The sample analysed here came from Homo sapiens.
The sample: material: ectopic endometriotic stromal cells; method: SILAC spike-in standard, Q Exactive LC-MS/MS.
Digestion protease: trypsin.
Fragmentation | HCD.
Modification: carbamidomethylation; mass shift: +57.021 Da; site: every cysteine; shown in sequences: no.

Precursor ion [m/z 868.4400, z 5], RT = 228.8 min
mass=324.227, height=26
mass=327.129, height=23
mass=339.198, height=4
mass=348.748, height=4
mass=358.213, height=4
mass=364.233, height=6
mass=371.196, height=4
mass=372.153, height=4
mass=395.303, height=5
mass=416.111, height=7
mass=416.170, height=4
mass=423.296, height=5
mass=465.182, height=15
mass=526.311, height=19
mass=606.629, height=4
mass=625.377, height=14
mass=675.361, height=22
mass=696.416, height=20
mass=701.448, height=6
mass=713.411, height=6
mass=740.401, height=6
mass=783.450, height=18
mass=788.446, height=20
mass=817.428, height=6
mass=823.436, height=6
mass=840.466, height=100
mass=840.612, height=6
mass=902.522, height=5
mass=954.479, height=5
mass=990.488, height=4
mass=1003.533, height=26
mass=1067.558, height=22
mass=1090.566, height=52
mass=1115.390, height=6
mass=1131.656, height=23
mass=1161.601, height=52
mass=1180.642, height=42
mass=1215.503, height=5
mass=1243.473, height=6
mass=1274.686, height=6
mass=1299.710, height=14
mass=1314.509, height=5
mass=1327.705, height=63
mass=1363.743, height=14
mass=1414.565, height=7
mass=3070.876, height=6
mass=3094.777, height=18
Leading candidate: LLHYRPSAELFPIIVSQDCGHEETAQAIASYGSAVTHIR via the M+1 peak (confidence 0.80); else LLHYRPSAELFPIIVSQ(deam)DCGHEETAQAIASYGSAVTHIR (confidence 0.05)
Source protein: Alpha-1,3-mannosyl-glycoprotein 2-beta-N-acetylglucosaminyltransferase (MGAT1, P26572) | Neutral mass: 4337.164 Da (M+1 peak)
Fragment ions for the leading candidate: internal-PII at 324.227 | internal-LFP at 358.213 | b(3) at 364.233 | internal-PIIV at 423.296 | y(4) at 526.311 | y(5) at 625.377 | y(6) at 696.416 | y(7) at 783.450 | y(16)²⁺ at 823.436 | y(8) at 840.466 | y(9) at 1003.533 | b(9) at 1067.558 | y(10) at 1090.566 | y(11) at 1161.601 | b(10) at 1180.642 | y(12) at 1274.686 | b(11) at 1327.705